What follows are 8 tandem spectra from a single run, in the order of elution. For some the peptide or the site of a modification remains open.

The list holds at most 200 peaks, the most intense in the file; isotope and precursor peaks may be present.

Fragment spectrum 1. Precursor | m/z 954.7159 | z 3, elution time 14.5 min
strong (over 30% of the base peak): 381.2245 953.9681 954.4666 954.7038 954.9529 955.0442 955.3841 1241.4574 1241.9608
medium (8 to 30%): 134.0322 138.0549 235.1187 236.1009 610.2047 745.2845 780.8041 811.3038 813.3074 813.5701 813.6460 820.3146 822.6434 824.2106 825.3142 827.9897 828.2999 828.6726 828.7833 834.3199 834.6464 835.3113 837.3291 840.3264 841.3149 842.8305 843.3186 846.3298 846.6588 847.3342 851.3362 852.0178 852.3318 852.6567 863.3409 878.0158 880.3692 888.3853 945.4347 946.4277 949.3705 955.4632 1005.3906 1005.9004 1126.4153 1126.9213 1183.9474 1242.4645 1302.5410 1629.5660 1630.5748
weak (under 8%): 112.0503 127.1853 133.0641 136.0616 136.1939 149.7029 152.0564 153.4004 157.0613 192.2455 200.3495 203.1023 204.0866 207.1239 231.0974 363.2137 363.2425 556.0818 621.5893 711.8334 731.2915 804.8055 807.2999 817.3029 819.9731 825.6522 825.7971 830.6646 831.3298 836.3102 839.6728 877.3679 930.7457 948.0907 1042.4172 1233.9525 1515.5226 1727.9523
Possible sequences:
- TENAGDQHGGGGGGGSGAAGGGGGENYDDPHK + a sodium ion in place of a proton (+21.982 Da) (site open) - 0.40
Fragment ions: y(3) (381.2245), b(29)^2 isotope (1241.9608), b(29)^2 (1241.4574), y(30)^3 (878.0158), b(29)^2 2nd isotope (1242.4645), b(28)^2 (1183.9474), b(6) (610.2047), y(13) (1302.5410), b(18)^2 (745.2845), b(19)^2 (780.8041), y(7) (888.3853), y(20)^2 (880.3692), b(2) (231.0974), y(3)-H2O (363.2137), a(2) (203.1023)

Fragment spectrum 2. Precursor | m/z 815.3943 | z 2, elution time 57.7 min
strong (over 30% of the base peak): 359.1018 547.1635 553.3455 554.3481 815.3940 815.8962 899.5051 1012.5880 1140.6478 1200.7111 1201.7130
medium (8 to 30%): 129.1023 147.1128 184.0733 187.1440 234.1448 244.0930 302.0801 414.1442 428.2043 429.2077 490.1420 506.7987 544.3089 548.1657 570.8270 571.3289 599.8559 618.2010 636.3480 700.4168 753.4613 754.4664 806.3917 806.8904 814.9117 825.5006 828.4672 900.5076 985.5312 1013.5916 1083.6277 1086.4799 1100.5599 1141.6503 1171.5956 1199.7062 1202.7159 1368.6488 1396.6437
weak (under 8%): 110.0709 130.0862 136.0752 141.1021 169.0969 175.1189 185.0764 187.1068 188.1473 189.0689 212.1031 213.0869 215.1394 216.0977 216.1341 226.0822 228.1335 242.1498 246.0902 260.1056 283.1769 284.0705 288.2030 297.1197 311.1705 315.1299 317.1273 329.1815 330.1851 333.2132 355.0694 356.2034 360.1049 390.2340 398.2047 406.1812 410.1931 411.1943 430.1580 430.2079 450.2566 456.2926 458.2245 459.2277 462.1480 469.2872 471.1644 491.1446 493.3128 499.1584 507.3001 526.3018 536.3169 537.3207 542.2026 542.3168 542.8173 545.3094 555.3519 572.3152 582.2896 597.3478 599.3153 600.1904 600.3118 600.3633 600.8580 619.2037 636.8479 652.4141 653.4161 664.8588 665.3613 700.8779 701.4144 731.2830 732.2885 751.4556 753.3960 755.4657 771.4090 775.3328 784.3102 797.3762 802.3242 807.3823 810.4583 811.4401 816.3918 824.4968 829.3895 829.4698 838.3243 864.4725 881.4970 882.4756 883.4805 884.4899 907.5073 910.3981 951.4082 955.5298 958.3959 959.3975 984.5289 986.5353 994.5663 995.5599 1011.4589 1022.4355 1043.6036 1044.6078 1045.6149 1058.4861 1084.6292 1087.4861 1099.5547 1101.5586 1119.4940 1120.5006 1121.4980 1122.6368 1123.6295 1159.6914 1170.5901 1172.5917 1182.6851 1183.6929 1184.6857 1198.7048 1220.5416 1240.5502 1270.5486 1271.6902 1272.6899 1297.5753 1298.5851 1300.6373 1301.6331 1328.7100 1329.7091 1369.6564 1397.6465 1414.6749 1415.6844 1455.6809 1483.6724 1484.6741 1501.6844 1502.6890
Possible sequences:
- C(+39.99)SAGMGALAQRPGGVSK - 0.70
Fragment ions: prec^2 (815.3940), b(4) (359.1018), prec^2 isotope (815.8962), y(12) (1140.6478), y(9) (899.5051), b(6) (547.1635), y(10) (1012.5880), y(12) isotope (1141.6503), b(7) (618.2010), y(8) (828.4672), b(5) (490.1420), y(6) (544.3089), y(9) isotope (900.5076), y(12)^2 (570.8270), y(2) (234.1448), b(3) (302.0801), y(11) (1083.6277), y(10) isotope (1013.5916), b(11) (1086.4799), a(15) (1368.6488), b(15) (1396.6437), y(1) (147.1128), b(6) isotope (548.1657), y(1)-H2O (129.1023), y(12)^2 isotope (571.3289), y(13)^2 (636.3480), prec-H2O^2 (806.3917), prec-H2O^2 isotope (806.8904), y(10)^2 (506.7987), y(11) isotope (1084.6292), y(11)^2 (542.3168), y(14)^2 (664.8588), b(11) isotope (1087.4861), y(14)^2 isotope (665.3613), y(8) isotope (829.4698), b(4) isotope (360.1049), b(15) isotope (1397.6465), b(3)-H2O (284.0705), a(15) isotope (1369.6564), b(8) (731.2830), b(7) isotope (619.2037), b(16) (1483.6724), SAG internal (216.0977), y(13) (1271.6902), y(1)-NH3 (130.0862), b(14) (1297.5753), a(11) (1058.4861), y(9)-NH3 (882.4756), y(8)-NH3 (811.4401), y(12)-NH3 (1123.6295), y(10)-NH3 (995.5599), PGGV internal (311.1705), y(10)^2 isotope (507.3001), y(2)-H2O (216.1341), y(11)^2 isotope (542.8173), GMG internal (246.0902), b(16) isotope (1484.6741), y(14) (1328.7100), y(13)^2 isotope (636.8479), y(6) isotope (545.3094), y(12)-H2O (1122.6368), y(14) isotope (1329.7091), b(5) isotope (491.1446), y(9)-H2O (881.4970), b(8) isotope (732.2885), VS-H2O internal (169.0969), prec^2 2nd isotope (816.3918), y(9)^2 (450.2566), b(14) isotope (1298.5851), a(5) (462.1480), y(4) (390.2340), AGM internal (260.1056), y(13) isotope (1272.6899), GM internal (189.0689), y(8)-H2O (810.4583), y(3) (333.2132), b(9) (802.3242), GAL internal (242.1498), y(9)-NH3 isotope (883.4805), b(7)-H2O (600.1904), a(16) (1455.6809), AQR internal (356.2034), PGG internal (212.1031), AGMG internal (317.1273), PGGVS internal (398.2047), b(9)-H2O (784.3102), VS internal (187.1068), y(6)-H2O (526.3018), b(13) (1240.5502), LAQR internal (469.2872)

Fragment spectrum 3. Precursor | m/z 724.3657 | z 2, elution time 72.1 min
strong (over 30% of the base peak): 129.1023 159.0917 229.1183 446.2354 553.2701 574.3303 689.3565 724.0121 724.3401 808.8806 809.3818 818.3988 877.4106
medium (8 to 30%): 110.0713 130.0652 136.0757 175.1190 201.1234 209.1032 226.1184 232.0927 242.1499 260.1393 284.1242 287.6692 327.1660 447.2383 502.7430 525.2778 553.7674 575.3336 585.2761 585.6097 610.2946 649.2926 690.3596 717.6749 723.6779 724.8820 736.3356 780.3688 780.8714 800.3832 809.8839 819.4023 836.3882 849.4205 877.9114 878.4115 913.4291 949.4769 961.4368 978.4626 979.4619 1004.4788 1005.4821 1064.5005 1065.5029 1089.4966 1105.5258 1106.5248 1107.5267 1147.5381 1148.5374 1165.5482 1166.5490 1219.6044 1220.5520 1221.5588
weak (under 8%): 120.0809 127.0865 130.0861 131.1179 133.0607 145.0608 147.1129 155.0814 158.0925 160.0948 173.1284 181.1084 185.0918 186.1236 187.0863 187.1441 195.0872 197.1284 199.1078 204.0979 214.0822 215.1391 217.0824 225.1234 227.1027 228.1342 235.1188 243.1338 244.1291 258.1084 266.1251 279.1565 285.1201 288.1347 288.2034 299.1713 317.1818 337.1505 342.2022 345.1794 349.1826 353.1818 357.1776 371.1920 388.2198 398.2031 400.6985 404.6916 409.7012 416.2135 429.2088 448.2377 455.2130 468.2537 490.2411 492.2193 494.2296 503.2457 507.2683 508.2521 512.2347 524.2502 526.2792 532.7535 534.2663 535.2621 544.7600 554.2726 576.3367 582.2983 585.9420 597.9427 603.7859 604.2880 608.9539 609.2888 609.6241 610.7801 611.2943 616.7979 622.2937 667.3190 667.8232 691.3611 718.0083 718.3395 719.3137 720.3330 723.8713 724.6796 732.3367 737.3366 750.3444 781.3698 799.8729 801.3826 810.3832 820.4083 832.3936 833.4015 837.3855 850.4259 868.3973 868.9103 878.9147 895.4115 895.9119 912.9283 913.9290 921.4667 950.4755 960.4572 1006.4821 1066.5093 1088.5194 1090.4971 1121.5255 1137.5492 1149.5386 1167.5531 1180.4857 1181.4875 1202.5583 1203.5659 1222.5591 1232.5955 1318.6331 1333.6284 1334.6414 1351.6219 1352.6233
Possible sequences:
- VELQELNDRFAN - 0.99
PTMs: none
Backbone bonds with an ion: 9 of 11
Order not fixed by the main ion series: V1-E2, R9-F10
Fragment ions: b(2) (229.1183), y(8) (978.4626), y(9) (1106.5248), a(2) (201.1234), y(7) (849.4205), y(10) (1219.6044), y(6) (736.3356), y(9) isotope (1107.5267), y(9)-NH3 (1089.4966), y(8)-NH3 (961.4368), y(8) isotope (979.4619), y(7) isotope (850.4259), Imm-F (120.0809), y(9)-H2O^2 (544.7600), y(4) (507.2683), y(9)-NH3 isotope (1090.4971), y(6) isotope (737.3366), y(1) (133.0607), b(3) (342.2022), y(7)-H2O^2 (416.2135), y(7)-NH3 (832.3936), y(6)-NH3 (719.3137), y(2) (204.0979), y(4)-NH3 (490.2411), y(5)-H2O (604.2880), y(5) (622.2937), y(7)-NH3 isotope (833.4015), y(9)-H2O (1088.5194), y(8)-H2O (960.4572)

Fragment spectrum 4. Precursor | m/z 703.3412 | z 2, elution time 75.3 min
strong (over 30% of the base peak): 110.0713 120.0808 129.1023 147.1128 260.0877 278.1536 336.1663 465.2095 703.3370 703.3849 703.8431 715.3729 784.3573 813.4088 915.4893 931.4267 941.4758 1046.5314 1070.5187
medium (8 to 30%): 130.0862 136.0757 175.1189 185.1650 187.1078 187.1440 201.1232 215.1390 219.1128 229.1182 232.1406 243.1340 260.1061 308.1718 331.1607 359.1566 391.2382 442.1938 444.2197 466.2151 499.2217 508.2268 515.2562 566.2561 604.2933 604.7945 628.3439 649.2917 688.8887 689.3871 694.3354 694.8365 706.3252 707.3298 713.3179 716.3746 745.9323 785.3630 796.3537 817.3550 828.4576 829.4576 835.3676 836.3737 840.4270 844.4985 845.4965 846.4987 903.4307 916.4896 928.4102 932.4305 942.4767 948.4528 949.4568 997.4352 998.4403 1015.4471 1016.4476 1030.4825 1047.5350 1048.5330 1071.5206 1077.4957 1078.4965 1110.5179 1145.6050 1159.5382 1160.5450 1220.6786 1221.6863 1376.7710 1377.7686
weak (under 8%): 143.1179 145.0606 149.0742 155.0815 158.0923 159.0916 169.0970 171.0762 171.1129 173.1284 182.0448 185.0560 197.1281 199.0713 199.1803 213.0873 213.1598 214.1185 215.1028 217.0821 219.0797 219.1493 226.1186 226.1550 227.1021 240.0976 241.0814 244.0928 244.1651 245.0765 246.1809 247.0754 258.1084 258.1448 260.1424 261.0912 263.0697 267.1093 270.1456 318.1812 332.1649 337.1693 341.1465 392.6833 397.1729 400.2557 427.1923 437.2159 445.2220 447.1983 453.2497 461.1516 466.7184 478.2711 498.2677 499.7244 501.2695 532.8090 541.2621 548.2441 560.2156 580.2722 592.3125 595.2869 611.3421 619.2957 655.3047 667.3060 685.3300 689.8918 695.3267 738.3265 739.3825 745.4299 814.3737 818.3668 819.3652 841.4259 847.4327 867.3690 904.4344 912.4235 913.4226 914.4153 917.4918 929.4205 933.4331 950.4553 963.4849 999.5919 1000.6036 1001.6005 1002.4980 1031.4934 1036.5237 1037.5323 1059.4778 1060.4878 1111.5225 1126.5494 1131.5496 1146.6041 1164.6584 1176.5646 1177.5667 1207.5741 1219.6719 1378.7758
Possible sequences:
- (+27.99)-GIHETTFNSIMK - 0.90
PTMs: formylation on the N-terminus
Backbone bonds with an ion: 10 of 11
Order not fixed by the main ion series: G1-I2
Fragment ions: Imm-H (110.0713), Imm-F (120.0808), b(3) (336.1663), y(9) (1070.5187), y(1) (147.1128), y(2) (278.1536), y(8) (941.4758), y(1)-H2O (129.1023), b(4) (465.2095), b(9)-H2O (997.4352), y(10)^2 (604.2933), y(9) isotope (1071.5206), b(9) (1015.4471), y(1)-NH3 (130.0862), b(5) (566.2561), prec-H2O^2 (694.3354), b(8) (928.4102), y(10)^2 isotope (604.7945), b(9) isotope (1016.4476), y(8) isotope (942.4767), b(10)-H2O (1110.5179), b(9)-H2O^2 (499.2217), b(9)^2 (508.2268), b(4) isotope (466.2151), y(7) (840.4270), prec-H2O^2 isotope (694.8365), a(3) (308.1718), b(6)-H2O (649.2917), y(3) (391.2382), b(9)-H2O isotope (998.4403), b(8) isotope (929.4205), y(6) (739.3825), b(6) (667.3060), y(4) (478.2711), b(10)-H2O isotope (1111.5225), a(4) (437.2159), b(9)-H2O^2 isotope (499.7244), b(7) (814.3737), y(10)-H2O^2 (595.2869), y(5) (592.3125), SIM internal (332.1649), a(2) (171.1129), y(10) (1207.5741), y(2)-H2O (260.1424), b(5)-H2O (548.2441), y(7) isotope (841.4259), b(4)-H2O (447.1983), b(3) isotope (337.1693)

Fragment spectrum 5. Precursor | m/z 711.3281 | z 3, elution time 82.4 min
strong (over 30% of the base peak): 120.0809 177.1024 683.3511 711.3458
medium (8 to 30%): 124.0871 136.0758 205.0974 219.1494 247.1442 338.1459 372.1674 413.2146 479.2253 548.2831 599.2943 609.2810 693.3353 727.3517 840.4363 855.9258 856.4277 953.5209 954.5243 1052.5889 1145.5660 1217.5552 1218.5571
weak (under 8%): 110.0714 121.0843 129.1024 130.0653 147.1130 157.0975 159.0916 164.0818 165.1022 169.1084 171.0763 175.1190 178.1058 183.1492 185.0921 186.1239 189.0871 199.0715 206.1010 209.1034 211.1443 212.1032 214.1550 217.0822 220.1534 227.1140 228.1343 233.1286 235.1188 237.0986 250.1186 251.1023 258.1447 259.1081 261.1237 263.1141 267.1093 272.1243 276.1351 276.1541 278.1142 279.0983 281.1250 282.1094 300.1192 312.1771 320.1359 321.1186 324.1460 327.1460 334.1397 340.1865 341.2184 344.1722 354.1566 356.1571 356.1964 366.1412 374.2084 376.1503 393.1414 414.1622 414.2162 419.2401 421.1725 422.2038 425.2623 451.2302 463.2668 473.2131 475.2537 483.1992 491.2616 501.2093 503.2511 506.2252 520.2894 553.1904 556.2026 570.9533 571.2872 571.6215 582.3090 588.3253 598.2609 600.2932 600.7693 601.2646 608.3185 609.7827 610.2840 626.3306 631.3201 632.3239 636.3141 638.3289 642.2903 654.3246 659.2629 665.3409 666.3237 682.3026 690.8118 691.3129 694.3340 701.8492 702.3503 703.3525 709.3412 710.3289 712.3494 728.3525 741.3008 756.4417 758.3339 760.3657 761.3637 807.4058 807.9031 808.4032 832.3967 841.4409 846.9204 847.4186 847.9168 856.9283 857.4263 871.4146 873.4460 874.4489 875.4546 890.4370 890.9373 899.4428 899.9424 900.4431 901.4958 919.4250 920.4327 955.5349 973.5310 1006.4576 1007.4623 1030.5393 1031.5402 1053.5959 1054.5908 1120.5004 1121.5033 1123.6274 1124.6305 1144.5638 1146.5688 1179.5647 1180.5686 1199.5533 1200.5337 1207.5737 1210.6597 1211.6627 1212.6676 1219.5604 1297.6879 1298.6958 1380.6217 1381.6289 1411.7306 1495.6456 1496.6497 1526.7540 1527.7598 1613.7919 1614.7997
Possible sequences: unknown

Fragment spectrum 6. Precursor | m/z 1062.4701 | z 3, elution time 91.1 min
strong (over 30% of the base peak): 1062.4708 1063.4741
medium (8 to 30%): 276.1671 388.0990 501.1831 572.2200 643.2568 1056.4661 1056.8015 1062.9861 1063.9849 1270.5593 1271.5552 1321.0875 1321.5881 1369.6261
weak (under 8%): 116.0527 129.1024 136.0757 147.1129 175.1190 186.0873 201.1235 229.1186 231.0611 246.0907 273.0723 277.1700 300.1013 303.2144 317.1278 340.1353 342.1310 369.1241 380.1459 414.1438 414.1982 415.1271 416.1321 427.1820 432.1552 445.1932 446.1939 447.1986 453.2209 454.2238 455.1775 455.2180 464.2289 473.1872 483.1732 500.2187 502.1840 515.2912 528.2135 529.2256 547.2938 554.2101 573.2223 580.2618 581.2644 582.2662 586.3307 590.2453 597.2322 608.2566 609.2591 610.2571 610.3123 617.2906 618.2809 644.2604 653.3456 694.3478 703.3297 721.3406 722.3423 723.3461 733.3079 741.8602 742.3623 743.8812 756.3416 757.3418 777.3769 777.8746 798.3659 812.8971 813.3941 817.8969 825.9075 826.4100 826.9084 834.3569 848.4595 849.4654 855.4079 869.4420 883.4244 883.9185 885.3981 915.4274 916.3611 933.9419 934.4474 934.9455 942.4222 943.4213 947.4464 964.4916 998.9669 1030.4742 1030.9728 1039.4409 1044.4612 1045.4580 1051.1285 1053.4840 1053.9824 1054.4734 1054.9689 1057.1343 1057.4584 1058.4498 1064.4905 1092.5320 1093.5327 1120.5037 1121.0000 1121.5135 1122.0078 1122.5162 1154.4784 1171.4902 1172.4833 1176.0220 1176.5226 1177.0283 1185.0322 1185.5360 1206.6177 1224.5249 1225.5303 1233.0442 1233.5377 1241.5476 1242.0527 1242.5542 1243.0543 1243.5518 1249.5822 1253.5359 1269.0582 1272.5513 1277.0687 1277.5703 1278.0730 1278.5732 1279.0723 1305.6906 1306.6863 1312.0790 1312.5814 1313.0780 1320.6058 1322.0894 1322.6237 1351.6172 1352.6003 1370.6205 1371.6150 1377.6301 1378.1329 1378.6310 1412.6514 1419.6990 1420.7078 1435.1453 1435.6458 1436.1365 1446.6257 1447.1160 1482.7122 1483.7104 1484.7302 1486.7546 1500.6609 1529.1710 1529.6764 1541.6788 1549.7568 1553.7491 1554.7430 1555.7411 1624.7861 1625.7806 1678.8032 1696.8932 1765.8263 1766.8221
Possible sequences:
- QGMDLSAN(+0.98)QDEETDQETFQLEIDRDTR - 0.45
- QGMDLSANQ(+0.98)DEETDQETFQLEIDRDTR - 0.25
- QGMDLSANQDEETDQETFQ(+0.98)LEIDRDTR - 0.05
- QGMDLSANQDEETDQ(+0.98)ETFQLEIDRDTR - 0.05
Fragment ions, taking the likeliest candidate: prec^3 (1062.4708), y(22)^2 (1321.0875), prec-H2O^3 (1056.4661), y(2) (276.1671), y(22)^2 isotope (1321.5881), prec-H2O^3 isotope (1056.8015), y(21)^2 (1277.5703), y(20)^2 (1242.0527), y(21)^2 isotope (1278.0730), b(4)-NH3 (415.1271), y(20)^2 isotope (1242.5542), y(23)^2 (1377.6301), y(22)^2 2nd isotope (1322.0894), prec-H2O^3 2nd isotope (1057.1343), y(13)^2 isotope (826.4100), y(17)-NH3^2 (1054.4734), y(18)^2 isotope (1121.0000), y(24)^2 (1435.1453), y(13)^2 (825.9075), y(22)-H2O^2 isotope (1312.5814), y(23)^2 isotope (1378.1329), y(13)^2 2nd isotope (826.9084), y(19)-NH3^2 isotope (1176.5226), y(20)^2 2nd isotope (1243.0543), b(3)-NH3 (300.1013), y(14) (1765.8263), b(4)-H2O (414.1438), y(21)^2 2nd isotope (1278.5732), y(24)^2 isotope (1435.6458), y(17)-H2O^2 (1053.9824), y(15)^2 isotope (934.4474), y(22)-H2O^2 (1312.0790), b(2) (186.0873), y(24)^2 2nd isotope (1436.1365), y(19)-NH3^2 2nd isotope (1177.0283), y(19)-NH3^2 (1176.0220), y(14)^2 (883.4244), y(15)^2 (933.9419), y(4) (547.2938), b(25)-H2O^2 (1446.6257), y(18)^2 (1120.5037), y(14)^2 isotope (883.9185), y(23)^2 2nd isotope (1378.6310), b(4)-NH3 isotope (416.1321), y(20)-H2O^2 isotope (1233.5377), b(3) (317.1278), y(17)-NH3^2 isotope (1054.9689), y(2) isotope (277.1700), y(1) (175.1190), y(22)-H2O^2 2nd isotope (1313.0780), y(20)-H2O^2 (1233.0442), y(21)-NH3^2 (1269.0582), b(25)-H2O^2 isotope (1447.1160), y(26)^2 (1529.1710), b(5)-NH3 (528.2135), y(25)^2 (1500.6609), y(21)^2 3rd isotope (1279.0723), b(4) (432.1552), y(20)^2 3rd isotope (1243.5518), y(15)^2 2nd isotope (934.9455), y(26)^2 isotope (1529.6764), y(14) isotope (1766.8221)

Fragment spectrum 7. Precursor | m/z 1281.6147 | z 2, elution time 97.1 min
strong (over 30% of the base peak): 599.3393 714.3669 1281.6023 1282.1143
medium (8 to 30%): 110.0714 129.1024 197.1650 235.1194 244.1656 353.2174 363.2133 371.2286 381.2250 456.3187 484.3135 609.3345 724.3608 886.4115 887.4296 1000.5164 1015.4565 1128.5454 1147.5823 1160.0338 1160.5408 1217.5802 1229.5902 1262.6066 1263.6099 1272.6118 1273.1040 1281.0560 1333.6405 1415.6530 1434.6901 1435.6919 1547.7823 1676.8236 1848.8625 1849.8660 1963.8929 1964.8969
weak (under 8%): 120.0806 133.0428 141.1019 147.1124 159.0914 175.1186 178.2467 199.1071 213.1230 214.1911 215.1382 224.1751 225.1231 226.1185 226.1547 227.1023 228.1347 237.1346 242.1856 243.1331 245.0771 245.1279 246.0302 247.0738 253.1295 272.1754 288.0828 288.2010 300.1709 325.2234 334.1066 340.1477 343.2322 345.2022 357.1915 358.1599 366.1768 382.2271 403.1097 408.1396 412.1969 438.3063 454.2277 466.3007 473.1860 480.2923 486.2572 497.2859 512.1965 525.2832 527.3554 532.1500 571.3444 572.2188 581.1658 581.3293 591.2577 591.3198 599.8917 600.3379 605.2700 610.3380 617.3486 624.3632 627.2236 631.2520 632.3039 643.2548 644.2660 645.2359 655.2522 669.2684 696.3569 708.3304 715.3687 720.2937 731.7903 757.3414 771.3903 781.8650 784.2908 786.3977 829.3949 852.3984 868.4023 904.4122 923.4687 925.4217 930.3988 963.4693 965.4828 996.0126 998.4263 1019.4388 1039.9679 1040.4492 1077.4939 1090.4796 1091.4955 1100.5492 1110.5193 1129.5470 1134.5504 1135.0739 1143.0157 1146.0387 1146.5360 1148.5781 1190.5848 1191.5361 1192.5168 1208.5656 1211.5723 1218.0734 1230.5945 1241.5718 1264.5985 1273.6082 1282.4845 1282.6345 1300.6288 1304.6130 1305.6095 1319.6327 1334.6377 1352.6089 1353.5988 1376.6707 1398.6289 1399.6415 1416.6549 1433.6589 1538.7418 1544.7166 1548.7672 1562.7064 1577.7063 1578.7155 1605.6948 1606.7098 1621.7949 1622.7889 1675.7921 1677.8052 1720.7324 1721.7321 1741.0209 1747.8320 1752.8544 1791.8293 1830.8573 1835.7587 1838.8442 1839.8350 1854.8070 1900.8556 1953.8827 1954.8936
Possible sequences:
- KIEIDN(+0.98)GDELTADFLYDEVHPK - 0.99
PTMs: deamidation on N6
Backbone bonds with an ion: 21 of 21
From protein: Twinfilin-1 (Twf1, Q91YR1)
Location: 294-315
Order not fixed by the main ion series: none
Fragment ions: b(6) (714.3669), b(5) (599.3393), Imm-H (110.0714), y(2) (244.1656), y(16) (1848.8625), y(9) (1147.5823), y(3) (381.2250), y(7) (887.4296), y(12) (1434.6901), y(17) (1963.8929), y(1)-H2O (129.1024), prec-H2O^2 isotope (1273.1040), y(11) (1333.6405), y(16) isotope (1849.8660), y(14) (1676.8236), b(3) (371.2286), y(5) (609.3345), b(13) (1415.6530), prec-H2O^2 (1272.6118), y(10) (1262.6066), y(21)^2 (1217.5802), y(17) isotope (1964.8969), b(8) (886.4115), b(4) (484.3135), y(8) (1000.5164), b(20)^2 (1160.0338), a(4) (456.3187), b(10) (1128.5454), y(12) isotope (1435.6919), b(9) (1015.4565), y(6) (724.3608), y(3)-H2O (363.2133), b(11) (1229.5902), b(20)^2 isotope (1160.5408), HP internal (235.1194), y(13) (1547.7823), b(3)-H2O (353.2174), y(10) isotope (1263.6099), y(4) (480.2923), y(11) isotope (1334.6377), b(13) isotope (1416.6549), b(15) (1675.7921), b(14)^2 (781.8650), b(14) (1562.7064), y(9) isotope (1148.5781), IE internal (243.1331), b(17) isotope (1954.8936), b(6) isotope (715.3687), YDE internal (408.1396), b(13)^2 (708.3304), y(15) (1791.8293), LT internal (215.1382), EVH internal (366.1768), b(11)-H2O (1211.5723), y(2)-H2O (226.1547), b(10) isotope (1129.5470), b(2)-H2O (224.1751), b(2) (242.1856), y(1) (147.1124), b(12) (1300.6288), y(16)-H2O (1830.8573), b(5) isotope (600.3379), Imm-F (120.0806), a(3) (343.2322), b(17) (1953.8827), a(2) (214.1911), y(3) isotope (382.2271), b(11) isotope (1230.5945), a(10) (1100.5492), y(5) isotope (610.3380), a(5) (571.3444), b(14)-H2O (1544.7166), DN(+0.98)GD internal (403.1097), EIDN(+0.98) internal (473.1860), y(21)^2 isotope (1218.0734), b(6)-H2O (696.3569), b(5)-H2O (581.3293), prec-H2O^2 2nd isotope (1273.6082), b(10)-H2O (1110.5193), y(5)-H2O (591.3198), y(18)^2 (1039.9679), EID internal (358.1599), DE internal (245.0771), b(8)-H2O (868.4023), b(21)^2 (1208.5656), b(13)-NH3 (1398.6289), b(9)-NH3 (998.4263), b(13)-NH3 isotope (1399.6415), b(7) (771.3903), VH internal (237.1346), b(4)-H2O (466.3007), EID-H2O internal (340.1477), b(15)-H2O^2 (829.3949), IE-H2O internal (225.1231), DN(+0.98)G internal (288.0828)

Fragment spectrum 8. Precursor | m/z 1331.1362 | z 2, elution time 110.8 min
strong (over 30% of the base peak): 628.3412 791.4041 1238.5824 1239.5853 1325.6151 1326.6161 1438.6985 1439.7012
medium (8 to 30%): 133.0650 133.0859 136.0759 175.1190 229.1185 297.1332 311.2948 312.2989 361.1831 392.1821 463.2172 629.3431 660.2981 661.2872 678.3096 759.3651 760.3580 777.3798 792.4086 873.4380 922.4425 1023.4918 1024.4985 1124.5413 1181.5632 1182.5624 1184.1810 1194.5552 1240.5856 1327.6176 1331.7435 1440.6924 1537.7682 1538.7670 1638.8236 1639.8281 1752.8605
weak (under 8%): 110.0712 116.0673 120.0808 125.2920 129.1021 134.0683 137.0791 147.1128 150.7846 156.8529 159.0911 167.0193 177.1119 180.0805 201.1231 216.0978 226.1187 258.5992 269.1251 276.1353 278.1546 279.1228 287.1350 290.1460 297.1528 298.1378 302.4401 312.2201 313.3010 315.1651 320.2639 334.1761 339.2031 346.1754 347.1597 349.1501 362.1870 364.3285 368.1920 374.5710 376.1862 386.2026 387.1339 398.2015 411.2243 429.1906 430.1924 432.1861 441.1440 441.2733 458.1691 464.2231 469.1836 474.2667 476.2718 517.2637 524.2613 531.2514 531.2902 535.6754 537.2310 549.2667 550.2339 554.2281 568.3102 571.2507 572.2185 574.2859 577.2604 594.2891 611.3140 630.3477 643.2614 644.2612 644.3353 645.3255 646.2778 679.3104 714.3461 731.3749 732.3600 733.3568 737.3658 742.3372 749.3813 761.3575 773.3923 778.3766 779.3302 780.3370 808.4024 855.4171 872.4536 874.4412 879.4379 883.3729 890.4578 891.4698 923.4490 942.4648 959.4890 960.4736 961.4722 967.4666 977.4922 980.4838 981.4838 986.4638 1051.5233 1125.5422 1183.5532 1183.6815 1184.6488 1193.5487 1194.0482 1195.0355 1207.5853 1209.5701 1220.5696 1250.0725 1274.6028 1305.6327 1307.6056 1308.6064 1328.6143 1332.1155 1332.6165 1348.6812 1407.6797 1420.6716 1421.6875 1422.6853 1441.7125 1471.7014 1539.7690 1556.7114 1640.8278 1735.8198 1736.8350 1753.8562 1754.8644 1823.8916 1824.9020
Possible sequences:
- DLYANTVLSGGTTMYPDIADRMQK selected as M+1 - 0.90
PTMs: none
Backbone bonds with an ion: 10 of 23
From protein: Cytoskeletal beta-actin (Actb, O89054)
Location: 101-124
Order not fixed by the main ion series: D1-L2, G10-M22
Fragment ions: b(7)-H2O (759.3651), b(3) (392.1821), b(7)-NH3 (760.3580), b(6)-H2O (660.2981), b(6) (678.3096), b(8)-NH3 (873.4380), b(4) (463.2172), Imm-Y (136.0759), b(7) (777.3798), b(22)^2 2nd isotope (1194.5552), b(2) (229.1185), b(6)-NH3 (661.2872), b(22)^2 isotope (1194.0482), a(2) (201.1231), b(8)-H2O (872.4536), b(9)-NH3 (960.4736), b(7)-NH3 isotope (761.3575), a(5) (549.2667), b(22)^2 (1193.5487), b(8) (890.4578), b(5) (577.2604), b(6) isotope (679.3104), b(9) (977.4922), b(4) isotope (464.2231), y(17)^2 (942.4648), a(7) (749.3813), b(9)-H2O (959.4890), b(8)-NH3 isotope (874.4412), b(7) isotope (778.3766), y(22)-H2O^2 (1207.5853), b(9)-NH3 isotope (961.4722), y(1)-H2O (129.1021), y(1) (147.1128), Imm-Y isotope (137.0791)

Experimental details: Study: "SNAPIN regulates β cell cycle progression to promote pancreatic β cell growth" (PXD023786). This sample is of Mus musculus origin. Experimental condition: strain: Min6; material: pancreatic beta cell line cells; treatment: anti-Flag pull-down; extract: Flag immunoprecipitation eluate. Enzyme: trypsin. Which instrument and fragmentation? Orbitrap Fusion Lumos and HCD.